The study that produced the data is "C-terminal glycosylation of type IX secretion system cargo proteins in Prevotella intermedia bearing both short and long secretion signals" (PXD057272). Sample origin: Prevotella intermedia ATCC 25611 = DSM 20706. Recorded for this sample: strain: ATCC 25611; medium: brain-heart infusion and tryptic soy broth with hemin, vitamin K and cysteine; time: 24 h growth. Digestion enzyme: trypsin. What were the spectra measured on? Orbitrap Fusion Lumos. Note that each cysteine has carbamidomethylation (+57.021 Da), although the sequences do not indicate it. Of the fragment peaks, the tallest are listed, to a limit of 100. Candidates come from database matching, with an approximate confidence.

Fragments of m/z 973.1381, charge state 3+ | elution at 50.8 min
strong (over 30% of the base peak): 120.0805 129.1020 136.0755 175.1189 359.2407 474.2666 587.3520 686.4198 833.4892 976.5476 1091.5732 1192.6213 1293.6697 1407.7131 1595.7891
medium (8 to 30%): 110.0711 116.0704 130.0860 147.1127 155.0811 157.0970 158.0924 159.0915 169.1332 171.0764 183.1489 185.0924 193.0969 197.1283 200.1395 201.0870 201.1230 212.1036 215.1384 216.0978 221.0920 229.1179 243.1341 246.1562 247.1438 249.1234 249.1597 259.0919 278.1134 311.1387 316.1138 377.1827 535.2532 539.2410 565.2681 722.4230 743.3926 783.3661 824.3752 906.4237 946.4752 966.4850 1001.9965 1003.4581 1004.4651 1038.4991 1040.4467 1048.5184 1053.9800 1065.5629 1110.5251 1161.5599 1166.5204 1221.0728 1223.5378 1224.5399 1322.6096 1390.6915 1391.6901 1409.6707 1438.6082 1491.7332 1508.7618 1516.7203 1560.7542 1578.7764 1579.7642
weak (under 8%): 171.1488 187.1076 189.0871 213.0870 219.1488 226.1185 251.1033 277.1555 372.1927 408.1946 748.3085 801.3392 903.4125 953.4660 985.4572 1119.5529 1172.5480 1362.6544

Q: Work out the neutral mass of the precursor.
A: Evaluating 3 × (m/z − 1.00728) gives 2916.392 Da.

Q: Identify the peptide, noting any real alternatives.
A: AKGYDTFYGYGISTNTTDEFVIDLAR
Reliability: confident, 99%

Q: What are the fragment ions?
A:
y1 +R: 175.1189
y2 +A: 246.1562
y3 +L: 359.2407
y4 +D: 474.2666
y5 +I: 587.3520
y6 +V: 686.4198
y7 +F: 833.4892
b2 +AK: 200.1395
b5 +GYD: 535.2532
b7 +TF: 783.3661
b9 +YG: 1003.4581
b10 +Y: 1166.5204
b11 +G: 1223.5378
y1-NH3: 158.0924
y23-NH3++: 1322.6096
b3-H2O++: 120.0805
int. GYG: 278.1134
immonium Y: 136.0755
b11 M+1: 1224.5399

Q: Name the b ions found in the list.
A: b2, b5, b7, b9, b10 and b11.

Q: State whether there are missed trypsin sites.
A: Cleavage did not occur after K2; the total is 1.

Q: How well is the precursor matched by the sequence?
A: Theoretical m/z 973.1345; mass error +3.7 ppm.

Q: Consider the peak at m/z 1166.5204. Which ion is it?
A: m/z 1166.5204 is b10: the first 10 residues (AKGYDTFYGY), charge 1+.